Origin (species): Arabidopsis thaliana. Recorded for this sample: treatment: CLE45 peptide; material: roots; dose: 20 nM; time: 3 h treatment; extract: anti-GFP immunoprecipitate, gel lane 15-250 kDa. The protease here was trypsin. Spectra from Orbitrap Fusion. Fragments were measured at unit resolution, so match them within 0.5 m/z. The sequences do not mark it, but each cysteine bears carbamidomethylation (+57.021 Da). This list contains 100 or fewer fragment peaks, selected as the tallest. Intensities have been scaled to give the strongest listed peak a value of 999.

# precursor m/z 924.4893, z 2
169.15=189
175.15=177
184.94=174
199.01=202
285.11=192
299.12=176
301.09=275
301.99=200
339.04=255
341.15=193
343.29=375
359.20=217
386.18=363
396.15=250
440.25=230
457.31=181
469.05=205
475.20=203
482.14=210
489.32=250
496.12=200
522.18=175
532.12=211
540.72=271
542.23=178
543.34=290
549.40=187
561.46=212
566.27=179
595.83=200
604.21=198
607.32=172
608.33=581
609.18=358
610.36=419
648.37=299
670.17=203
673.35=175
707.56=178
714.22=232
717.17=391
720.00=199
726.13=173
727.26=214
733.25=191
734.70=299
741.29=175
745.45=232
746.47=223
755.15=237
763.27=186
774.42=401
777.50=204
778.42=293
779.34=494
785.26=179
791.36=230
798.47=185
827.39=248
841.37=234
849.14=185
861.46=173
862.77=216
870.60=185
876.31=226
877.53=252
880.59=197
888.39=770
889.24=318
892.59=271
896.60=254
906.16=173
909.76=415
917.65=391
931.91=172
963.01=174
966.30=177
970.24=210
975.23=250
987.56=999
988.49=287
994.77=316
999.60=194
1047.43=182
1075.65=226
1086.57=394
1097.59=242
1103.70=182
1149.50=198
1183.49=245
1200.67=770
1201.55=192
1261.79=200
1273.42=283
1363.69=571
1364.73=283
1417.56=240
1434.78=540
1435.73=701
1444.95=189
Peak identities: 987.56: y9, 1200.67: y11, 888.39: y8, 1363.69: y12, 1434.78: y13, 774.42: y7, 1086.57: y10, 343.29: y3, 889.24: y8 isotope, 648.37: b6, 988.49: y9 isotope, 1364.73: y12 isotope, 301.09: b3, 396.15: b4-18, 745.45: b7-17, 604.21: y5, 1201.55: y11 isotope, 169.15: b2-18, 457.31: a5, 861.46: b8
Putative peptide: VSNIAYNVVNGICTPVK, 99%
Modified residues: only the fixed ones
Backbone bonds with an ion: 10 of 16
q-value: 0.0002
Order not fixed by the main ion series: V1-N3, G11-I12, C13-T14, P15-K17